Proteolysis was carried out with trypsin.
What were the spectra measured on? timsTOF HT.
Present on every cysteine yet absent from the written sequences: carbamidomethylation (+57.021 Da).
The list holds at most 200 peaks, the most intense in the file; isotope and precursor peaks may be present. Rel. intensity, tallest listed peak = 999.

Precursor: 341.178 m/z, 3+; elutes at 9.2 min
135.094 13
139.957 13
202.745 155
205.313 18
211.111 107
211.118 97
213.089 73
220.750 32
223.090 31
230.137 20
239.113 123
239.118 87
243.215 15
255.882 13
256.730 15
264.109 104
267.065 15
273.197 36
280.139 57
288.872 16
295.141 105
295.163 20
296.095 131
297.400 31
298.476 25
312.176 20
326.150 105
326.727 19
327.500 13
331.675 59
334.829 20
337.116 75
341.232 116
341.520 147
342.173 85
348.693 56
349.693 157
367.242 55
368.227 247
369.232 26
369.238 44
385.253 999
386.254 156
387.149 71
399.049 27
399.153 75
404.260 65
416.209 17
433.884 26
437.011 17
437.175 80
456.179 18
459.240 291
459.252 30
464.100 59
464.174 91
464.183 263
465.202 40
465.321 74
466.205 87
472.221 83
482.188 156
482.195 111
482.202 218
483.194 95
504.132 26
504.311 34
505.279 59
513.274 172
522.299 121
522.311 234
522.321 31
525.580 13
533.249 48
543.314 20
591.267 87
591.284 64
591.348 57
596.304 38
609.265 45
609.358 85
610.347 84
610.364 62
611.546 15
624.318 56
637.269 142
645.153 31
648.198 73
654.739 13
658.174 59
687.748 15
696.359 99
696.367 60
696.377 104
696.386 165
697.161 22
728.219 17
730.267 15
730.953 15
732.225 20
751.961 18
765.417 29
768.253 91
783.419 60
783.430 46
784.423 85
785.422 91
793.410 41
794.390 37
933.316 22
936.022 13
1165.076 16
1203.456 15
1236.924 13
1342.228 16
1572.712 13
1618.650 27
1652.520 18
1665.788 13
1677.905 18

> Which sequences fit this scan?
1) HTSSSHPIR - 99%

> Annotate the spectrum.
385.253 y(3), 368.227 y(3)-17, 522.311 y(4), 482.202 b(5)-18, 386.254 y(3) iso1, 637.269 b(6), 239.113 b(2), 326.150 b(3), 696.377 y(6), 211.118 a(2), 609.358 y(5), 610.364 y(5) iso1, 783.419 y(7), 505.279 y(4)-17, 348.693 y(6)^2, 367.242 y(3)-18, 369.232 y(3)-17 iso1